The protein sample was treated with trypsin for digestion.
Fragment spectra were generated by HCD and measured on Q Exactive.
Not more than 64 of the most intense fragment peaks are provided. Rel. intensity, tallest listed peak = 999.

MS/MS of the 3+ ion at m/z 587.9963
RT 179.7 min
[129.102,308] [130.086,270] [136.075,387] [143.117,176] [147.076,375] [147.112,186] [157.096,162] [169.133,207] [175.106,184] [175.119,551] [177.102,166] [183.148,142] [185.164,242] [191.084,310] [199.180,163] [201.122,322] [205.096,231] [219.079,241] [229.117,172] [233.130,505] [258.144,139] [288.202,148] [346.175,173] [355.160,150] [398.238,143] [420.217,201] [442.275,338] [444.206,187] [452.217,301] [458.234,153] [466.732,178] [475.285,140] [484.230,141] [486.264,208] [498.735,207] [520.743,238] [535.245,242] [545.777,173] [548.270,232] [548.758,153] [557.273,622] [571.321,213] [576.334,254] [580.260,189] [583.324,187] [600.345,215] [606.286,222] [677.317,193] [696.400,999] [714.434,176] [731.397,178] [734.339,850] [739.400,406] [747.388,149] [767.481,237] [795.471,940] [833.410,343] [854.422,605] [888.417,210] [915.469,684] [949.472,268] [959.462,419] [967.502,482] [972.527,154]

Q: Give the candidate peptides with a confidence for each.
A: {"SRLEPLVLDYTSLQK": "99%"}

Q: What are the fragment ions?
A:
147.112 y1
475.285 y4
576.334 y5
739.400 y6
854.422 y7
967.502 y8
486.264 b4
583.324 b5
696.400 b6
795.471 b7
398.238 b7^2
129.102 y1-H2O
130.086 y1-NH3
258.144 y2-NH3
136.075 immonium Y